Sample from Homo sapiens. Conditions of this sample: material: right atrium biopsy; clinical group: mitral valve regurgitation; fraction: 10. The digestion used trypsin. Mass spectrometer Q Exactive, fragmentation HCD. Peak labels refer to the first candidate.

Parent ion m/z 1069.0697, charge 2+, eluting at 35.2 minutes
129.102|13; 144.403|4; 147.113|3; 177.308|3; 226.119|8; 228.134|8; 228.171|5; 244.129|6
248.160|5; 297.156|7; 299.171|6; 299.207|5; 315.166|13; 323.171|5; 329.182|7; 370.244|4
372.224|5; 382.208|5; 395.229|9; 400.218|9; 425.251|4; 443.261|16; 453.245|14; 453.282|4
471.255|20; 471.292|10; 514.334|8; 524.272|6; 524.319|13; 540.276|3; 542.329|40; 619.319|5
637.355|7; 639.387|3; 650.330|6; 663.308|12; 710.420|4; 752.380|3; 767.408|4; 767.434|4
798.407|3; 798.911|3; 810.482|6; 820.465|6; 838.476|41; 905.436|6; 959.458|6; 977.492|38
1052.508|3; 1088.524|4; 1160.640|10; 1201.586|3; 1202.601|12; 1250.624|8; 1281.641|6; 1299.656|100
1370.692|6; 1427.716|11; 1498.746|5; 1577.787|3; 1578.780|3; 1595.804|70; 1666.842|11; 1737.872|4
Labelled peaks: y(1) +K at 147.113, y(2) +T at 248.160, y(3) +F at 395.229, y(4) +E at 524.272, y(5) +L at 637.355, y(6) +D at 752.380, y(8) +PQ at 977.492, y(10) +PQ at 1202.601, y(11) +P at 1299.656, y(11)^2 at 650.330, y(12) +A at 1370.692, y(13) +G at 1427.716, y(14) +A at 1498.746, y(15) +P at 1595.804, y(15)^2 at 798.407, y(16) +A at 1666.842, y(17) +A at 1737.872, b(2) +VK at 228.171, b(3) +A at 299.207, b(5) +TA at 471.292, b(6) +A at 542.329, b(7) +P at 639.387, b(8) +A at 710.420, b(9) +G at 767.434, b(10) +A at 838.476, b(13) +PPQ at 1160.640, y(1)-H2O at 129.102, y(9)-NH3 at 1088.524, y(11)-H2O at 1281.641, y(15)-H2O at 1577.787, y(15)-NH3 at 1578.780, b(5)-H2O at 453.282, b(6)-H2O at 524.319, b(10)-H2O at 820.465, a(6) at 514.334, a(10) at 810.482, internal-PQ at 226.119, internal-ATA at 244.129, internal-APAG at 297.156, internal-ATAA at 315.166, internal-PPQ at 323.171, internal-KATA at 372.224, internal-PPQPQD at 663.308, y(15)^2 13C at 798.911
Candidate: VKATAAPAGAPPQPQDLEFTK
Conf.: very high
Not ruled out: none
Chemical formula: C96H153N25O30
Monoisotopic mass: 2136.1215 Da
Intensity explained: 80%
Backbone bonds with an ion: 17 of 20
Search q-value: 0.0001
Source protein: Cytochrome b-c1 complex subunit 2, mitochondrial (UQCRC2, P22695)
Residues: 22-42
Species: Homo sapiens
Neutral mass: 2136.125 Da
Order not fixed by the main ion series: V1-K2, P12-Q13, P14-Q15